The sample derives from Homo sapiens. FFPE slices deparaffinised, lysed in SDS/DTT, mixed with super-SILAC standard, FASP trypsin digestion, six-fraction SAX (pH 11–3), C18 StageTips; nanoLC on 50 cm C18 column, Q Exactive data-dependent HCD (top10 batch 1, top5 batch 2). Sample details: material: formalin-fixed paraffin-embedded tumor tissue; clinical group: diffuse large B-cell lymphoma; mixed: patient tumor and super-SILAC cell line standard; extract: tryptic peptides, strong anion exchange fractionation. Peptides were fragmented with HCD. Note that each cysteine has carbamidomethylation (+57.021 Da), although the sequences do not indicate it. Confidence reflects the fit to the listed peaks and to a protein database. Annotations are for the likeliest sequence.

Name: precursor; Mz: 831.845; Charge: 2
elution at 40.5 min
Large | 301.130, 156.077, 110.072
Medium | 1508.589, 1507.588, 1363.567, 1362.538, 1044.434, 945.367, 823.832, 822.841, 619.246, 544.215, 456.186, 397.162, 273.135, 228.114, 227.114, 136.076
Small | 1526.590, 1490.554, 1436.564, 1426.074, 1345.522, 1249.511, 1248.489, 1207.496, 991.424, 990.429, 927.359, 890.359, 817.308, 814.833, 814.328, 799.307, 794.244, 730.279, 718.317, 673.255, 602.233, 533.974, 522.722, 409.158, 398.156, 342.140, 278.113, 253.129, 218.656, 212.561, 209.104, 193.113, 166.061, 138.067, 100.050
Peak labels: 156.077 -> y1 | 227.114 -> y2 | 342.140 -> y3 | 456.186 -> y4 | 619.246 -> y5 | 718.317 -> y6 | 990.429 -> y9 | 1362.538 -> y12 | 301.130 -> b2 | 544.215 -> b4 | 673.255 -> b5 | 730.279 -> b6 | 817.308 -> b7 | 409.158 -> b7++ | 945.367 -> b8 | 1044.434 -> b9 | 522.722 -> b9++ | 1207.496 -> b10 | 1436.564 -> b12 | 1507.588 -> b13 | 138.067 -> y1-H2O | 209.104 -> y2-H2O | 1345.522 -> y12-NH3 | 1508.589 -> y13-NH3 | 397.162 -> b3-H2O | 799.307 -> b7-H2O | 927.359 -> b8-H2O | 273.135 -> a2 | 822.841 -> prec-H2O++ | 278.113 -> internal YN | 110.072 -> Imm-H | 136.076 -> Imm-Y | 991.424 -> y9 isotope
Proposed peptide: HYNEEGSQVYNDAH - confident
Theoretical neutral mass: 1661.6706 Da; Share of listed intensity explained: 85%; Cleavages seen: 11 of 13; Order not shown by the fragments: H1-Y2, N3-E4